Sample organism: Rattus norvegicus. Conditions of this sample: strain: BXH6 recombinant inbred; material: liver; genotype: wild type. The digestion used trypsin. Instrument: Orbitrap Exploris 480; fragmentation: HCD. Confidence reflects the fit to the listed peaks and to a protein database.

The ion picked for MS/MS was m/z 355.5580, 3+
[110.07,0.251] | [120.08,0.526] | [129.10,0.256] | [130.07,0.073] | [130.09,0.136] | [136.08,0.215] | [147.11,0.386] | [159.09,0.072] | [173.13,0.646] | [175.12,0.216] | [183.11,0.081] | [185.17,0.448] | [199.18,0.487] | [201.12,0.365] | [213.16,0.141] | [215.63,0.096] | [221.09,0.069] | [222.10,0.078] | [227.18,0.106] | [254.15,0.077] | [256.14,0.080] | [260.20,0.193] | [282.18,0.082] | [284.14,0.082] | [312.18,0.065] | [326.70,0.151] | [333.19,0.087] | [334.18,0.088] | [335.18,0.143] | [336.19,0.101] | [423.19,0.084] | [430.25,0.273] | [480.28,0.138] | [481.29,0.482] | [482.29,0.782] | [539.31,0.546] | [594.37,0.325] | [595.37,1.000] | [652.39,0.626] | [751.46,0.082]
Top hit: IVTVLGAVHR, 0.99
Mods: none | Formula: C48H85N15O12 | Monoisotopic mass: 1063.6502 Da | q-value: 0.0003 | From protein: Platelet-activating factor acetylhydrolase 2, cytoplasmic (Pafah2, P83006) | Position in protein: 304-313 | Organism: Rattus norvegicus | Measured neutral mass: 1063.652 Da
Fragment matches:
imm(H)	110.07
y1	175.12
a2	185.17
b2	213.16
y2	312.18
y6^2	326.70
y4	482.29
y5	539.31
y6	652.39
y7	751.46